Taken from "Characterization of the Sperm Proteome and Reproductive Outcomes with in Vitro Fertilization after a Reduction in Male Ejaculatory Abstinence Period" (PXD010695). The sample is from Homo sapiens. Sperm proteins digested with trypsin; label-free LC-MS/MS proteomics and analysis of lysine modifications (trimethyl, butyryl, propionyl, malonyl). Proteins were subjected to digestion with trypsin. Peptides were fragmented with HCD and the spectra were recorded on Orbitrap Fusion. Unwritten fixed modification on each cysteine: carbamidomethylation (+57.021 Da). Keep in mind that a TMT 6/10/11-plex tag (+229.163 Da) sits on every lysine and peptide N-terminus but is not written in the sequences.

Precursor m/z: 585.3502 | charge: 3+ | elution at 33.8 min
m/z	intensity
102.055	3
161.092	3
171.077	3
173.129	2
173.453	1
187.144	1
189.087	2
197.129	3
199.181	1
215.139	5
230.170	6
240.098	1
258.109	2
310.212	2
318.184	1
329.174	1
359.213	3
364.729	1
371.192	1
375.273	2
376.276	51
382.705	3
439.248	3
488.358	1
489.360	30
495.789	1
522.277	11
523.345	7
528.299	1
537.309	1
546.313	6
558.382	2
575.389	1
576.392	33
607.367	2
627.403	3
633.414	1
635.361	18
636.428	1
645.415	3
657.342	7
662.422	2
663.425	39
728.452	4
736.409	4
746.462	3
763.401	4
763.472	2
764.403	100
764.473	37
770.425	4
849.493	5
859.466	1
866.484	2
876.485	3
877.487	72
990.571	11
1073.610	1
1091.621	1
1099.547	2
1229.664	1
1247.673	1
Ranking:
#1 EYIEIITSSIK (confident, 99%)
Mods: only the fixed ones | Calculated monoisotopic mass: 1753.0279 Da | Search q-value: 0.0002 | Protein match: Protein BRICK1 (BRK1, Q8WUW1) | Residues: 20-30 | Stretches of unproven order: none
Peak labels:
Imm-E	102.06
int. TS-CO	161.09
int. TS-H2O	171.08
int. IT-CO	187.14
int. TS	189.09
int. IT-H2O	197.13
int. IT	215.14
intact tag	230.17
b1	359.21
y1	376.28
y2	489.36
b2	522.28
y3-H2O	558.38
y3	576.39
a3	607.37
b3	635.36
y4-H2O	645.42
y4	663.43
a4	736.41
y5-H2O	746.46
b4	764.40
y5	764.47
a5	849.49
b5	877.49
b6	990.57
b7-H2O	1073.61
b7	1091.62
b9-H2O	1247.67